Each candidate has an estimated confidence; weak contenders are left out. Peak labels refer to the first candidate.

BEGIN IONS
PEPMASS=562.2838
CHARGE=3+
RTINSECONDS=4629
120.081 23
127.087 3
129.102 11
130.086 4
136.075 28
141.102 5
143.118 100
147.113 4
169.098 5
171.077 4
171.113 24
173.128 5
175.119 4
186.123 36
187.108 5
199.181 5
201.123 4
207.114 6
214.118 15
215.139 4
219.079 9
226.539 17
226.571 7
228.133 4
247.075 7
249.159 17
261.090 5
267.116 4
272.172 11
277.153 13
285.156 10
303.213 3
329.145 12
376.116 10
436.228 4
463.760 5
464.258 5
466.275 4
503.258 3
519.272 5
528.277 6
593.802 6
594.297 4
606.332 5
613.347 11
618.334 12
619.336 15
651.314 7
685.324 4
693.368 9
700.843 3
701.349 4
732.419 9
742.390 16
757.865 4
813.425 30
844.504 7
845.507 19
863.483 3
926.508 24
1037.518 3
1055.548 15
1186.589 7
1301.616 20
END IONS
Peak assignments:
y_1 +K 147.113
y_2 +R 303.213
y_3 +Y 466.275
y_4 +F 613.347
y_5 +E 742.390
y_6 +A 813.425
y_7 +L 926.508
y_7^2 463.760
y_8 +E 1055.548
y_8^2 528.277
y_9 +M 1186.589
y_9^2 593.802
y_10 +D 1301.616
y_10^2 651.314
y_11^2 +V 700.843
y_12^2 +N 757.865
b_2 +GL 171.113
b_3 +N 285.156
y_1-H2O 129.102
y_1-NH3 130.086
y_8-H2O^2 519.272
a_2 143.118
internal-NV-CO 186.123
internal-NV 214.118
internal-DM-CO 219.079
internal-LN 228.133
internal-DM 247.075
internal-ME 261.090
internal-NVD 329.145
internal-DME 376.116
F immonium 120.081
Y immonium 136.075
y_7^2+i 464.258
y_11^2+i 701.349
Proposed sequence: GLNVDMELAEFYRK (99%)
Modifications: none | Formula: C75H117N19O23S | Monoisotopic mass: 1683.8290 Da | Error: +0.3 ppm | Backbone bonds with an ion: 12 of 13 | Protein match: Beta-glucosidase-like glycosyl hydrolase (Ferpe_0440, H9UAN7) | Residues: 390-403 | Residues the ladder does not order: G1-L2

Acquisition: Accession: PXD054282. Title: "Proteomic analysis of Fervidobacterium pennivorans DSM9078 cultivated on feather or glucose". organism=Fervidobacterium pennivorans DSM 9078. Conditions of this sample: strain: DSM 9078; genome: CP003260. The protease used was trypsin. For these measurements the instrument was Orbitrap Exploris 480.